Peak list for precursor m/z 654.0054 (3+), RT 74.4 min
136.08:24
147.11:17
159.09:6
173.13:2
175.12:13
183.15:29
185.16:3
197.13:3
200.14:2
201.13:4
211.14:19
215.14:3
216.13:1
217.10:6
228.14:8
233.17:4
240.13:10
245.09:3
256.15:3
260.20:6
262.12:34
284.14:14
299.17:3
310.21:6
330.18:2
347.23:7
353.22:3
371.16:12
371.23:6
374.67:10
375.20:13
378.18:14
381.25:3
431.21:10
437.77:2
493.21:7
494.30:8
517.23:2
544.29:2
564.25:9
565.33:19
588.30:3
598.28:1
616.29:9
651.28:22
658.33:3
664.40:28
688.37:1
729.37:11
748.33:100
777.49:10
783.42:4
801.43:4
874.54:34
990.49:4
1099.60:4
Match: EKLPWFLNALPSADC(cam)AK
Assignment confidence: 0.99
Mods: carbamidomethylation on C15
Calculated mass: 1958.9924 Da
Precursor mass error: +1.0 ppm
Backbone bonds with an ion: 9 of 16
Neutral mass: 1958.994 Da
Annotated peaks:
136.08:24 [unassigned]
147.11:17 [y1]
159.09:6 [immonium W]
173.13:2 [unassigned]
175.12:13 [unassigned]
183.15:29 [unassigned]
185.16:3 [unassigned]
197.13:3 [unassigned]
200.14:2 [y2-H2O]
201.13:4 [y2-NH3]
211.14:19 [unassigned]
215.14:3 [unassigned]
216.13:1 [unassigned]
217.10:6 [unassigned]
228.14:8 [unassigned]
233.17:4 [unassigned]
240.13:10 [b2-H2O]
245.09:3 [unassigned]
256.15:3 [unassigned]
260.20:6 [unassigned]
262.12:34 [unassigned]
284.14:14 [unassigned]
299.17:3 [LNA internal]
310.21:6 [unassigned]
330.18:2 [unassigned]
347.23:7 [unassigned]
353.22:3 [b3-H2O]
371.16:12 [PSAD internal]
371.23:6 [b3]
374.67:10 [y7++]
375.20:13 [FLN internal]
378.18:14 [y3]
381.25:3 [unassigned]
431.21:10 [y8++]
437.77:2 [unassigned]
493.21:7 [y4]
494.30:8 [unassigned]
517.23:2 [unassigned]
544.29:2 [LPWF internal]
564.25:9 [y5]
565.33:19 [unassigned]
588.30:3 [unassigned]
598.28:1 [unassigned]
616.29:9 [unassigned]
651.28:22 [y6]
658.33:3 [PWFLN internal]
664.40:28 [unassigned]
688.37:1 [unassigned]
729.37:11 [PWFLNA internal]
748.33:100 [y7]
777.49:10 [unassigned]
783.42:4 [b6-H2O]
801.43:4 [b6]
874.54:34 [unassigned]
990.49:4 [unassigned]
1099.60:4 [b9]

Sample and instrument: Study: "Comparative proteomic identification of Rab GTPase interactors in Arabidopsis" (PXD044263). Source organism: Arabidopsis thaliana. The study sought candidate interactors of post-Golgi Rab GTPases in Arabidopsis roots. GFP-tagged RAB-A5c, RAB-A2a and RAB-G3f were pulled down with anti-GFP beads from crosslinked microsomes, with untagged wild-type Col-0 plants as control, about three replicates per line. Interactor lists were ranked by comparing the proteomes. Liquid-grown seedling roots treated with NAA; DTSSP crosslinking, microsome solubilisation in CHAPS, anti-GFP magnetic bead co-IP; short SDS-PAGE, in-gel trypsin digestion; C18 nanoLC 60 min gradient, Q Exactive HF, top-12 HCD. Enzyme used for proteolysis: trypsin.